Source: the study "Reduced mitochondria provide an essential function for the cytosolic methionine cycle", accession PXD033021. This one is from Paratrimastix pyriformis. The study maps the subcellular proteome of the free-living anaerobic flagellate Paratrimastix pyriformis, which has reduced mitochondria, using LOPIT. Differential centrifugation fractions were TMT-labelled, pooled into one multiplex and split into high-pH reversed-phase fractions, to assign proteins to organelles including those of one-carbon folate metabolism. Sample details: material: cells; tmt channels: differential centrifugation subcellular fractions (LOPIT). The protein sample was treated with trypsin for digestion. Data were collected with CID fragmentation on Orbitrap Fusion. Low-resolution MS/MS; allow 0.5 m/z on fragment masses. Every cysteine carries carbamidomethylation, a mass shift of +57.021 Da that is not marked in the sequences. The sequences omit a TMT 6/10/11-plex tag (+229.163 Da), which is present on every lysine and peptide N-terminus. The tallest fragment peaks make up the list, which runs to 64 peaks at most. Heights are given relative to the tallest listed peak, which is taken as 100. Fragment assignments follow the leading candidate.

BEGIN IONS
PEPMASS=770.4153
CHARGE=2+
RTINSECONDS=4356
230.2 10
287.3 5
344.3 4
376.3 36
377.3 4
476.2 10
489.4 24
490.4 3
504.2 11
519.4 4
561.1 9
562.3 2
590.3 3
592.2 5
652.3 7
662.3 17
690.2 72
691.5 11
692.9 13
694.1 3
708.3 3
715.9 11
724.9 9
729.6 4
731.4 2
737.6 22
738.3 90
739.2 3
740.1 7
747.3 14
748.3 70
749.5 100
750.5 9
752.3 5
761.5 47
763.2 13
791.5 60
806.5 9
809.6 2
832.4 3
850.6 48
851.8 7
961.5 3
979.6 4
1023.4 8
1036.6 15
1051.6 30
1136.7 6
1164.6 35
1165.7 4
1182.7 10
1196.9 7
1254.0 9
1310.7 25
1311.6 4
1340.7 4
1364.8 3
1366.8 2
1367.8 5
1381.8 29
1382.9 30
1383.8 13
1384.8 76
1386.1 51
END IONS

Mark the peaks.
376.3 y1 | 489.4 y2 | 652.3 y3 | 749.5 y4 | 850.6 y5 | 979.6 y6 | 1036.6 y7 | 287.3 b1 | 344.3 b2 | 504.2 b3 | 561.1 b4 | 690.2 b5 | 791.5 b6 | 1051.6 b8 | 1164.6 b9 | 731.4 y4-H2O | 961.5 y6-H2O | 476.2 a3 | 1023.4 a8 | 761.5 p-H2O 2+ | 377.3 y1 iso1 | 562.3 b4 iso1 | 750.5 y4 iso1 | 1165.7 b9 iso1

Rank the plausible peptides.
#1 GGCGETPYLK (0.99)

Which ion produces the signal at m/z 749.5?
At m/z 749.5 the ion is y4, which denotes the last 4 residues (PYLK), charge 1+.

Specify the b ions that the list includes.
b1, b2, b3, b4, b5, b6, b8 and b9.

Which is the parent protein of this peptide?
pyruvate dehydrogenase (NADP(+)) (B0F472), residues 819 to 828; it is shared, with other genes numbering 1.